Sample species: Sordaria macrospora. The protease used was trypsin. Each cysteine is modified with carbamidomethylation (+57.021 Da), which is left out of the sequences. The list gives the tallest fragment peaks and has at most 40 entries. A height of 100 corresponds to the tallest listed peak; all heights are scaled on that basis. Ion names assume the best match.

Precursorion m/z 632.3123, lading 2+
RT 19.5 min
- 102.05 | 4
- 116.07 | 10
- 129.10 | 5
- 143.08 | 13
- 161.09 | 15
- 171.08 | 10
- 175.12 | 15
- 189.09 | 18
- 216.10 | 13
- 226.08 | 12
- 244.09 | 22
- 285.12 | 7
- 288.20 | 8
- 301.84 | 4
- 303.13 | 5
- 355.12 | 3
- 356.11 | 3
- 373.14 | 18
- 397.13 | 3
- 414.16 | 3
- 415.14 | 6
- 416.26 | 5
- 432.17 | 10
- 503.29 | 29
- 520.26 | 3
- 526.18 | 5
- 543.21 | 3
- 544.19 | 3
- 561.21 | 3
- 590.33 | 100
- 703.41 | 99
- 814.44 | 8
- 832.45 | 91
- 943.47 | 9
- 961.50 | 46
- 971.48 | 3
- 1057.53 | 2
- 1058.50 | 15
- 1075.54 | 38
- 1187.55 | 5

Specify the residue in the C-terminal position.
Residue: arginine (R).

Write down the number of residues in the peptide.
It has 11 residues.

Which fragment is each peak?
ion	m/z
y1	175.12
y2	288.20
y3	416.26
y4	503.29
y5	590.33
y6	703.41
y7	832.45
y8	961.50
y9	1075.54
b2	189.09
b3	303.13
b4	432.17
b5	561.21
y7-H2O	814.44
y9-H2O	1057.53
y9-NH3	1058.50
b2-H2O	171.08
b3-H2O	285.12
b4-H2O	414.16
b4-NH3	415.14
b5-H2O	543.21
b5-NH3	544.19
a2	161.09
int. TN	216.10
int. NE-H2O	226.08
int. NE	244.09
int. NEE-H2O	355.12
int. NEE	373.14
imm(E)	102.05

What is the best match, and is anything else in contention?
STNEELSSQIR [very strong, 99%]

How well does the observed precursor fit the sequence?
Calculated m/z 632.3124 implies an error of -0.2 ppm.

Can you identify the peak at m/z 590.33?
Ion y5 is the peak at m/z 590.33: the last 5 residues (SSQIR), charge 1+.